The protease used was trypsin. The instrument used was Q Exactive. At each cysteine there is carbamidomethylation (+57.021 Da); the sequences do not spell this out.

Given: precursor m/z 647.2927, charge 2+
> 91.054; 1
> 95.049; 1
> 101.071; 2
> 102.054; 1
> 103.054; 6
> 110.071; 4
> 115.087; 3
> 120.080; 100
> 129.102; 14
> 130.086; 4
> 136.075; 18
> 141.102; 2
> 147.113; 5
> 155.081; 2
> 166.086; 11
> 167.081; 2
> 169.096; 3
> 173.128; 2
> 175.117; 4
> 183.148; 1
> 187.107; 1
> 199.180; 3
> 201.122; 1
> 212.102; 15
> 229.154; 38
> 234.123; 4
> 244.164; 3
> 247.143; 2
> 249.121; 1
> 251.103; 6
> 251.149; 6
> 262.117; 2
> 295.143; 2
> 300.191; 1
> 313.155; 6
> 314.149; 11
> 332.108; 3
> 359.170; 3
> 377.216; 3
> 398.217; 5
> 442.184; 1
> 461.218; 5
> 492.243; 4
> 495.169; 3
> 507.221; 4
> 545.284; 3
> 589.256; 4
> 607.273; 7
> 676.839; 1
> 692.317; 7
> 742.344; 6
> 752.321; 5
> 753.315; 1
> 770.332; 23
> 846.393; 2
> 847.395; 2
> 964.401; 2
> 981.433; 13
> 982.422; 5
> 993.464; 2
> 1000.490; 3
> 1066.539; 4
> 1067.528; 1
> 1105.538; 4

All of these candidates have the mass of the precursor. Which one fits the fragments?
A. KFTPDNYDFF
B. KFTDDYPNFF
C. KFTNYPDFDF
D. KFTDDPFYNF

Answer: B (KFTDDYPNFF). b and y ions matched to peaks: 4 for A, 7 for B, 2 for C and 4 for D.

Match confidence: 0.99
Fragment ions:
120.080: imm. F
136.075: imm. Y
166.086: y1
212.102: internal PN
234.123: internal NF-CO
249.121: internal FT
262.117: internal NF
295.143: y2-H2O
313.155: y2
332.108: internal TDD
359.170: internal PNF
377.216: b3
492.243: b4
495.169: internal TDDY
507.221: y4-NH3
589.256: b5-H2O
607.273: b5
742.344: a6
752.321: b6-H2O
753.315: b6-NH3
770.332: b6
964.401: b8-NH3
981.433: b8